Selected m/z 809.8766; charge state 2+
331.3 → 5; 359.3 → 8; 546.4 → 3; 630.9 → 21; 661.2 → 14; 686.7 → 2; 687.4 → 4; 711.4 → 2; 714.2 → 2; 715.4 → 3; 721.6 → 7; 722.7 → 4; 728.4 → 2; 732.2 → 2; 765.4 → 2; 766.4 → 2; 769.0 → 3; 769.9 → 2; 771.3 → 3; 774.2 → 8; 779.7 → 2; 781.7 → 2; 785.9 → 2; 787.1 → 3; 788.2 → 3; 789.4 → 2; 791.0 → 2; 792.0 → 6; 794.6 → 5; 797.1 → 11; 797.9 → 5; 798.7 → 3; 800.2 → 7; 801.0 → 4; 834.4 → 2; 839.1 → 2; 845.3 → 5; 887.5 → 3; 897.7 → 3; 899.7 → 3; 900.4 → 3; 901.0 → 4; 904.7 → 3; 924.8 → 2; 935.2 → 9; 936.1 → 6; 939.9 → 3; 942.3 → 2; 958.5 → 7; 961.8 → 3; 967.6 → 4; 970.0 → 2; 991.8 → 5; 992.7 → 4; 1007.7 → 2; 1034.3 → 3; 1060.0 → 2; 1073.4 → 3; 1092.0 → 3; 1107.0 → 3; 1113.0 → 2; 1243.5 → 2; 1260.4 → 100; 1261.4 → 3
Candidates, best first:
1. SSAIPEFLIDM[Oxidation]ENH: 98%
Modified residues: oxidation on M11
Error: +2.6 ppm
Bonds covered: 6 of 13
Termini: one end was not made by the enzyme
Fragment assignments: 359.3: b4, 630.9: y10^2, 661.2: y5, 732.2: b7, 774.2: y6, 845.3: b8, 958.5: b9, 1034.3: y8, 1073.4: b10, 1260.4: y10, 1261.4: y10+i

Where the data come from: Species listed for the study: Bathymodiolus thermophilus and Bathymodiolus azoricus. Conditions of this sample: material: gill tissue. Digestion protease: trypsin. Low-resolution MS/MS; allow 0.5 m/z on fragment masses.